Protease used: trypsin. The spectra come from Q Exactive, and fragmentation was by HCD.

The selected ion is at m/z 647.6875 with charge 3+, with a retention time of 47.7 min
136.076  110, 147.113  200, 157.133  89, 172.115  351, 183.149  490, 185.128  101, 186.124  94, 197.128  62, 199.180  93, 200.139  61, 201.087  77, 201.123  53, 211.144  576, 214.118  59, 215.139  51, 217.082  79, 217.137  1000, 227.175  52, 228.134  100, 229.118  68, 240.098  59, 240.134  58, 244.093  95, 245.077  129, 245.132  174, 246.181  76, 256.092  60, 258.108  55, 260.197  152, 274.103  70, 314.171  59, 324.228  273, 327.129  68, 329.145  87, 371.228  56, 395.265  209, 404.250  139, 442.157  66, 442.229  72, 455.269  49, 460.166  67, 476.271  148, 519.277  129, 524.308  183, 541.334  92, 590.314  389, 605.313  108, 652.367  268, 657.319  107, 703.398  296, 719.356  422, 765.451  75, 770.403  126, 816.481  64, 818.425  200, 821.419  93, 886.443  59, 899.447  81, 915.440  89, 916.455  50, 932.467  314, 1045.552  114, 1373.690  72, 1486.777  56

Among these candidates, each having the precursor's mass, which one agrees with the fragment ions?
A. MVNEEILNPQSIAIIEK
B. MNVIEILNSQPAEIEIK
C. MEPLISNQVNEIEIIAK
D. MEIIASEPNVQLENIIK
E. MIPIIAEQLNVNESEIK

Choice E, MIPIIAEQLNVNESEIK. Matching the b and y ions to the spectrum gives 1 for A, 2 for B, 1 for C, 2 for D and 12 for E.

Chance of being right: 0.99
Peak labels:
147.11,y1
217.14,a2
245.13,b2
260.20,y2
314.17,internal IAE
324.23,internal IPI
329.15,internal AEQ
371.23,y3-H2O
395.27,internal PIIA
442.23,internal IAEQ
455.27,b4
460.17,internal NESE
476.27,y4
524.31,internal PIIAE
605.31,y5
652.37,internal PIIAEQ
719.36,y6
818.43,y7
915.44,y8-NH3
932.47,y8
1045.55,y9
1373.69,y12
1486.78,y13